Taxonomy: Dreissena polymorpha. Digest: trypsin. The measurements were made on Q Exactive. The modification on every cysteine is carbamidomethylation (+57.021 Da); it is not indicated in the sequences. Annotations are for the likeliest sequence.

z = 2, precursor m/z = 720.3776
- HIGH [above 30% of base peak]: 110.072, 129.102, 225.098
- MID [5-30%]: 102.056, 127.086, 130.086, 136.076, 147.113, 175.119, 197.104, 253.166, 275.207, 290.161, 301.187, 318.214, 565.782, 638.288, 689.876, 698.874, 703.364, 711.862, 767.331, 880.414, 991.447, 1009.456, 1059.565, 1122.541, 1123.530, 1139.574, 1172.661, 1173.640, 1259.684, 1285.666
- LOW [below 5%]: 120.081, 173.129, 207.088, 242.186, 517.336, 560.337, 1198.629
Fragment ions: 110.072 is H immonium | 129.102 is y1-H2O | 225.098 is b2 | 1009.456 is b9 | 147.113 is y1 | 767.331 is b7 | 130.086 is y1-NH3 | 1122.541 is b10 | 711.862 is precursor-NH3 2+ | 301.187 is y2-NH3 | 880.414 is b8 | 318.214 is y2 | 197.104 is a2 | 991.447 is b9-H2O | 1285.666 is y11-NH3 | 638.288 is b6 | 102.056 is E immonium | 1198.629 is y10-NH3 | 207.088 is b2-H2O | 560.337 is y4
Proposed peptides:
1) HSLGNEEIEIK(carb)K [probable]
Calculated mass: 1438.7416 Da | Precursor mass error: -0.7 ppm | Explained intensity: 66% | Backbone bonds with an ion: 7 of 11 | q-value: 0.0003 | Source protein: RRM domain-containing protein (DPMN_181670, A0A9D4DFQ5) | Order not fixed by the main ion series: H1-S2, L3-E6